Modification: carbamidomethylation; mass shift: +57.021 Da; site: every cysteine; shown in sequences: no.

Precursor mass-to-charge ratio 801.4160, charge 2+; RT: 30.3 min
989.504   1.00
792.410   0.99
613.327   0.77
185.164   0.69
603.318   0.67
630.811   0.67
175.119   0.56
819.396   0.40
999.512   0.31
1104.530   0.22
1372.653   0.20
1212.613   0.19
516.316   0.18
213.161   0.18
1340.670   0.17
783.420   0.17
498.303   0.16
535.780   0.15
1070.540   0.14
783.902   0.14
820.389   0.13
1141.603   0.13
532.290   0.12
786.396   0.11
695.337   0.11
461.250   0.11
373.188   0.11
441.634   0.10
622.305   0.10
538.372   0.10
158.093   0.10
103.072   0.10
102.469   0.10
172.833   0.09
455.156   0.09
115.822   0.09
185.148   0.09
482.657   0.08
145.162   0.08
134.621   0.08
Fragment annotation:
175.12,y1 +R
461.25,y4 +AQS
532.29,y5 +A
603.32,y6 +A
819.40,y8 +SE
989.50,y10 +GL
1104.53,y11 +D
630.81,y12(2+) +R
695.34,y13(2+) +E
213.16,b2 +IV
498.30,b4 +ER
613.33,b5 +D
999.51,b9
1070.54,b10 +A
535.78,b10(2+)
1141.60,b11 +A
1212.61,b12 +A
1340.67,b13 +Q
158.09,y1-NH3
373.19,y3-NH3
622.31,y12-NH3(2+)
1372.65,y13-NH3
185.16,a2
792.41,prec-H2O(2+)
Candidates:
  IVERDGLSEAAAQSR [99%]
Formula: C65H112N22O25
Mass error: +0.3 ppm
Matched intensity: 83%
Bonds covered: 11 of 14
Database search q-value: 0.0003
Protein match: Bifunctional coenzyme A synthase (COASY, Q13057)
Organism: Homo sapiens
Neutral mass: 1600.817 Da

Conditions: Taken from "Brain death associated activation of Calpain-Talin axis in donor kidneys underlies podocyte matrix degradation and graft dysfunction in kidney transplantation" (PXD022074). The origin of the sample is Homo sapiens. The study asks whether proteolytic degradation of podocyte cytoskeletal proteins in kidneys donated after brain death relates to post-transplant graft dysfunction. Pooled donor kidney biopsies from suboptimal and good outcome groups were separated by SDS-PAGE, and gel lanes were cut into slices for protein topography and migration analysis (PROTOMAP). Each pool was run in two aliquot lanes. Sample details: run type: fraction series; material: kidney cortex biopsy, pooled; fraction: gel slice 12. Enzyme: trypsin. The instrument used was Q Exactive HF.